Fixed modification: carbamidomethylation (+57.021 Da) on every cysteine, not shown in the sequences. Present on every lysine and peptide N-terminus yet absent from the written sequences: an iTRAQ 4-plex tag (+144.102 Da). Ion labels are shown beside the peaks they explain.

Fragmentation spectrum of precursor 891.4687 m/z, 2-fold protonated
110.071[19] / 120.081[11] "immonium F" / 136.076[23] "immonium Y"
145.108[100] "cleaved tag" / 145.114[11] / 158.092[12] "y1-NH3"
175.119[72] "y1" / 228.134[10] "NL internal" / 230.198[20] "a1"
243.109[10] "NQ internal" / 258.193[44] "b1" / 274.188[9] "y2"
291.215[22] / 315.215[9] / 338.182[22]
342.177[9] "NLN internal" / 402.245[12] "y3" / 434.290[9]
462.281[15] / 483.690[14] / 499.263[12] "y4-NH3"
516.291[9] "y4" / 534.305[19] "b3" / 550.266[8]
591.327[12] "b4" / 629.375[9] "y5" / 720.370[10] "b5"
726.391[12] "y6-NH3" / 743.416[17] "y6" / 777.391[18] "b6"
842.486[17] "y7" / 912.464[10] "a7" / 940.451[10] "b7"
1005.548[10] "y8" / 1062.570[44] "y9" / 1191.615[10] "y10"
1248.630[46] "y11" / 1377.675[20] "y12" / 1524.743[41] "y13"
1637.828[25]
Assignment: IFEGEGYVNLNQVR
Conf.: 99%
Modifications: only the fixed ones; Chemical formula: C77[13C]3H124N21[15N]O24; Calculated mass: 1780.9230 Da; Precursor mass error: -0.1 ppm; Backbone bonds with an ion: 13 of 13; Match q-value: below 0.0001; Protein's organism: Mus musculus; Precursor neutral mass: 1780.923 Da; Order not fixed by the main ion series: none

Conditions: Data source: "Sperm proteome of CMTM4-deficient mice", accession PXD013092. This sample is of Mus musculus origin. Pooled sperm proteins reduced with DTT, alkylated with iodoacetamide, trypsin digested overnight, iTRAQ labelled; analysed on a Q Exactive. The peptides result from digestion with trypsin. Analysis was carried out on Q Exactive.